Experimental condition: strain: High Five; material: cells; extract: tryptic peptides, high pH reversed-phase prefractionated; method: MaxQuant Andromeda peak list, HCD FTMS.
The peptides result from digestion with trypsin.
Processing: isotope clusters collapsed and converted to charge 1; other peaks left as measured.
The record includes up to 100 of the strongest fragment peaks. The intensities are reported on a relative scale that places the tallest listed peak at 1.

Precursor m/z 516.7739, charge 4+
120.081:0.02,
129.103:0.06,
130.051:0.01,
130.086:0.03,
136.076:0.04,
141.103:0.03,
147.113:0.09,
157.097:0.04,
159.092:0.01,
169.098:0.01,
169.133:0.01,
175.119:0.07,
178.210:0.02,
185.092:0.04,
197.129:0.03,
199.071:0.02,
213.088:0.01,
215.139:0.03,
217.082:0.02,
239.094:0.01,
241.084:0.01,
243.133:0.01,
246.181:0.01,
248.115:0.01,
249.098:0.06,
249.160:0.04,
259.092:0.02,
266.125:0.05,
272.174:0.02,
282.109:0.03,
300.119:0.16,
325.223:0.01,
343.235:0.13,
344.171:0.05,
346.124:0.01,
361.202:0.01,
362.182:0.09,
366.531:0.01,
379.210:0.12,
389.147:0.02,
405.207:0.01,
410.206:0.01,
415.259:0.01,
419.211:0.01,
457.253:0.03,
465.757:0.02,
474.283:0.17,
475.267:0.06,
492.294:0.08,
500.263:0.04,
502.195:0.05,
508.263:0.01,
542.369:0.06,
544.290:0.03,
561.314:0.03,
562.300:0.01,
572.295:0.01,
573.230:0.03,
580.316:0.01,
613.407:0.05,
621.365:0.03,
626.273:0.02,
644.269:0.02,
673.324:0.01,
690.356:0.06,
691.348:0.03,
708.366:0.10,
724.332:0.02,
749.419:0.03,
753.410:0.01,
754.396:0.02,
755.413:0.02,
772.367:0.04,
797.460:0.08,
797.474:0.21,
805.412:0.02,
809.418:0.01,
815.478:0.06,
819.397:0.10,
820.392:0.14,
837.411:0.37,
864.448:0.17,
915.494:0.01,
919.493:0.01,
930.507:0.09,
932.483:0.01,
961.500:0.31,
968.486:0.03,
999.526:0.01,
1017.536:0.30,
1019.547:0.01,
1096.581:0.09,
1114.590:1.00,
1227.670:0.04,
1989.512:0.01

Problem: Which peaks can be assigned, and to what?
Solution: {"147.11": "y1 +K", "246.18": "y2 +V", "343.24": "y3 +P", "542.37": "y5 +AK", "613.41": "y6 +A", "815.48": "y7 +W[Oxidation]", "930.51": "y8 +D", "465.76": "y8²⁺", "1017.54": "y9 +S", "1114.59": "y10 +P", "1227.67": "y11 +L", "266.13": "b2 +QH", "379.21": "b3 +L", "492.29": "b4 +L", "708.37": "b6 +SE", "837.41": "b7 +E", "419.21": "b7²⁺", "129.10": "y1-H2O", "130.09": "y1-NH3", "325.22": "y3-H2O", "999.53": "y9-H2O", "500.26": "y9-H2O²⁺", "1096.58": "y10-H2O", "248.12": "b2-H2O", "249.10": "b2-NH3", "361.20": "b3-H2O", "362.18": "b3-NH3", "474.28": "b4-H2O", "475.27": "b4-NH3", "561.31": "b5-H2O", "562.30": "b5-NH3", "690.36": "b6-H2O", "691.35": "b6-NH3", "819.40": "b7-H2O", "820.39": "b7-NH3", "410.21": "b7-H2O²⁺", "932.48": "b8-H2O", "809.42": "a7", "157.10": "int PS-CO", "169.13": "int PV-CO", "185.09": "int PS", "197.13": "int PV", "199.07": "int SE-H2O", "215.14": "int EL-CO", "217.08": "int SE", "241.08": "int EE-H2O", "243.13": "int EL", "259.09": "int EE", "282.11": "int PSD-H2O", "300.12": "int PSD", "346.12": "int SEE", "389.15": "int DW[Oxidation]A", "502.20": "int PSDW[Oxidation]", "573.23": "int PSDW[Oxidation]A", "644.27": "int PSDW[Oxidation]AA", "159.09": "imm(W)"}

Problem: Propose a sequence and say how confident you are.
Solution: QHLLSEELPSDW[Oxidation]AAKPVK (good)

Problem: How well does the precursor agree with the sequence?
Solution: Theoretical m/z = 516.7745, thus error = -1.1 ppm.

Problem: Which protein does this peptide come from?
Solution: Protein disulfide-isomerase (LOC113501048, A0A7E5WAY7, Trichoplusia ni), residues 351 to 368.

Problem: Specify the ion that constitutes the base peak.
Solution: What appears at m/z 1114.590 is y10, namely the last 10 residues (PSDWAAKPVK), charge 1+.